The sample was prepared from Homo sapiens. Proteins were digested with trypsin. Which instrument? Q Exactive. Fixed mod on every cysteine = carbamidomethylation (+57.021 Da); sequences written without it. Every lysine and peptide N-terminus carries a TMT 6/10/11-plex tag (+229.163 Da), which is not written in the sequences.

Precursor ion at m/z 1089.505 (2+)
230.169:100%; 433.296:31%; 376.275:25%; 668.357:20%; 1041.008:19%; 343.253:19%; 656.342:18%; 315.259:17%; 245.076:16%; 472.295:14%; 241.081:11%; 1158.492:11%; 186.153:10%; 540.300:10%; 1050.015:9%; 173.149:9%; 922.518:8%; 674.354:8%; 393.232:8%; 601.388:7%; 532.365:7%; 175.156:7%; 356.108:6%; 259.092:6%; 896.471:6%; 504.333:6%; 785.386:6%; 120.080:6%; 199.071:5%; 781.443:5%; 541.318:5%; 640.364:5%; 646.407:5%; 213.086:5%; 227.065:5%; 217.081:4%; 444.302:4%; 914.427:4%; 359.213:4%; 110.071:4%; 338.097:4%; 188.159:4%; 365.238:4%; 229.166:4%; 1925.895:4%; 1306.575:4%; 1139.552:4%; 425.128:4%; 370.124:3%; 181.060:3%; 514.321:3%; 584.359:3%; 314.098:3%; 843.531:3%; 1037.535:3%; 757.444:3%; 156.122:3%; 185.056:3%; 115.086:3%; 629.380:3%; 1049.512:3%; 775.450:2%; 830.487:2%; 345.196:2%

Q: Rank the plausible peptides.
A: IES(ph)DEEEDFENVGK
Confidence in the match: 0.90
Could also be: none close

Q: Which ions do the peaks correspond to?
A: 376.275 is y1 +K, 433.296 is y2 +G, 532.365 is y3 +V, 646.407 is y4 +N, 775.450 is y5 +E, 922.518 is y6 +F, 1037.535 is y7 +D, 343.253 is b1 +I, 472.295 is b2 +E, 629.380 is y4-NH3, 757.444 is y5-H2O, 541.318 is b3-H3PO4, 656.342 is b4-H3PO4, 785.386 is b5-H3PO4, 914.427 is b6-H3PO4, 1158.492 is b8-H3PO4, 315.259 is a1, 444.302 is a2, 120.080 is Imm-F, 230.169 is intact tag

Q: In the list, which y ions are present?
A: y1, y2, y3, y4, y5, y6 and y7.